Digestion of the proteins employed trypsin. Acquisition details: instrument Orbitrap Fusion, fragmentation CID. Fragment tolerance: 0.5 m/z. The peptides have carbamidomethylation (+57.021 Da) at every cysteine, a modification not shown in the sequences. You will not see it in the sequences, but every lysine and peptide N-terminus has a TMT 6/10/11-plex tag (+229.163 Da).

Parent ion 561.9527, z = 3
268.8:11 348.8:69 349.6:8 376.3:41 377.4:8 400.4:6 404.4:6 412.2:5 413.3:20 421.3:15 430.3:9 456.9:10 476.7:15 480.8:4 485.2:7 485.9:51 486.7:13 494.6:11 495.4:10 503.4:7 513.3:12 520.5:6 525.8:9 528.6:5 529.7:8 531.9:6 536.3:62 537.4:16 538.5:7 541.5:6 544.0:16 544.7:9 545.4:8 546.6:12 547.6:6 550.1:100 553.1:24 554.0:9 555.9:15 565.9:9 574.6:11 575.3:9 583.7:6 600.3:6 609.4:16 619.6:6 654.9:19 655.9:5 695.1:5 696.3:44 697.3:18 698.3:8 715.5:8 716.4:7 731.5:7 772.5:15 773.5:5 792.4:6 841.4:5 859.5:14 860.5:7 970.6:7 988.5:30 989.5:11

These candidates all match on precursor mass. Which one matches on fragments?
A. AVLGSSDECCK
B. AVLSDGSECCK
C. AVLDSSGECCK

Result: B, AVLSDGSECCK.

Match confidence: 99%
Labelled peaks: 268.8: y2²⁺, 348.8: y3²⁺, 376.3: y1, 377.4: y1+i, 400.4: b2, 413.3: y4²⁺, 421.3: b7-H2O²⁺, 430.3: b7²⁺, 456.9: y5²⁺, 485.2: y6²⁺, 513.3: b3, 536.3: y2, 537.4: y2+i, 565.9: b9-H2O²⁺, 600.3: b4, 654.9: b10²⁺, 696.3: y3, 697.3: y3+i, 715.5: b5, 772.5: b6, 773.5: b6+i, 859.5: b7, 860.5: b7+i, 988.5: b8, 989.5: b8+i